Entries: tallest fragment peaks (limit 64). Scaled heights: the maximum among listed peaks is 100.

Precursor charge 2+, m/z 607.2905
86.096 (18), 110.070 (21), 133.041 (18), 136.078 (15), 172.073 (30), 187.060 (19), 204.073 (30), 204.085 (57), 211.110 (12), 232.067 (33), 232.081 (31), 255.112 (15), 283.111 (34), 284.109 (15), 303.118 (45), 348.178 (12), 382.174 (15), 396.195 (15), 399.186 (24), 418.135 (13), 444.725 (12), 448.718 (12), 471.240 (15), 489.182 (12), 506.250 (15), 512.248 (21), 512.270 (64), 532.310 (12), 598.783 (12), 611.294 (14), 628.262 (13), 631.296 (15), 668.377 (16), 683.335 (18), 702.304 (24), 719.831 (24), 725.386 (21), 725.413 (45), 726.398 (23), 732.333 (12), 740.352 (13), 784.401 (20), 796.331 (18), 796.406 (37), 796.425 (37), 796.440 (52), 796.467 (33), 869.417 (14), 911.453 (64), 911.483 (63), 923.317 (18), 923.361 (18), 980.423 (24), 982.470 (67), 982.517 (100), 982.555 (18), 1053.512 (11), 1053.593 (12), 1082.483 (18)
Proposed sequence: C[Carbamidomethyl]AADAGRPPGEL
Confidence: high, 99%
Other possibilities: none
Modified residues: carbamidomethylation on C1
Calculated mass: 1212.5557 Da
Mass error: +8.8 ppm
Share of listed intensity explained: 25%
Bond coverage: 7 of 11
Species: Homo sapiens
Precursor neutral mass: 1212.566 Da
Fragment annotation: 86.096 (Imm-L/I); 133.041 (a1); 303.118 (b3); 418.135 (b4); 489.182 (b5); 512.270 (y5); 598.783 (p-NH3++); 668.377 (y6); 702.304 (b7); 725.386 (y7); 796.425 (y8); 911.453 (y9); 1053.512 (y11); 1082.483 (b11)

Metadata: Species of origin: Homo sapiens. Deep one-shot shotgun proteome profiling of an adult human dermal fibroblast cell line using a two-meter monolithic silica C18 capillary column without prefractionation. Triplicate measurements were merged to build a customised protein database for a project on iPS cells. Proteins were digested with trypsin. The instrument was TripleTOF 5600.